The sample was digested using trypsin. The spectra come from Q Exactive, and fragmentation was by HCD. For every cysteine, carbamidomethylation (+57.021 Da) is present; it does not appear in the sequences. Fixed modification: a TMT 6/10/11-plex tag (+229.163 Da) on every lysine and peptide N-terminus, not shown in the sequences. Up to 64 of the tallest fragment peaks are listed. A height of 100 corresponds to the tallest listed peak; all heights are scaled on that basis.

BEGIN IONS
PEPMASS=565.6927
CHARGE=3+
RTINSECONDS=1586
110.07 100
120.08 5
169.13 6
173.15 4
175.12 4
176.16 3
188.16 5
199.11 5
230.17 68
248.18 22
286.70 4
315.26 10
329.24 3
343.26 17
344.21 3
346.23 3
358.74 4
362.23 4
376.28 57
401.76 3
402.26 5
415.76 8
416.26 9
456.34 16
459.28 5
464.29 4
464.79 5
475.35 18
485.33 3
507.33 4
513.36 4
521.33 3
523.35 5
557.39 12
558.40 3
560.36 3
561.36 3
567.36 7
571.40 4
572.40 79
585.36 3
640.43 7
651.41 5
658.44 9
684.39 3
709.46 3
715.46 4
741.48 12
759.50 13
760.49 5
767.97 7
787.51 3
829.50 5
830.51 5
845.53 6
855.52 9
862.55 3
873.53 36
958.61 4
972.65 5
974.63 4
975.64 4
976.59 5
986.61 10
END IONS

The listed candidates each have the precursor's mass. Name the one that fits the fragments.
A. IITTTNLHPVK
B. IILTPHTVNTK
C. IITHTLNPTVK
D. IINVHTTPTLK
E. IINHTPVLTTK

A - IITTTNLHPVK.

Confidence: 0.99
Peaks accounted for:
- y1, 376.28
- y2, 475.35
- y3, 572.40
- y3++, 286.70
- y4, 709.46
- b1, 343.26
- b2, 456.34
- b3, 557.39
- b4, 658.44
- b6, 873.53
- b7, 986.61
- b4-H2O, 640.43
- b5-H2O, 741.48
- b6-H2O, 855.52
- a1, 315.26
- a6, 845.53
- a7, 958.61
- Imm-H, 110.07
- tag ion, 230.17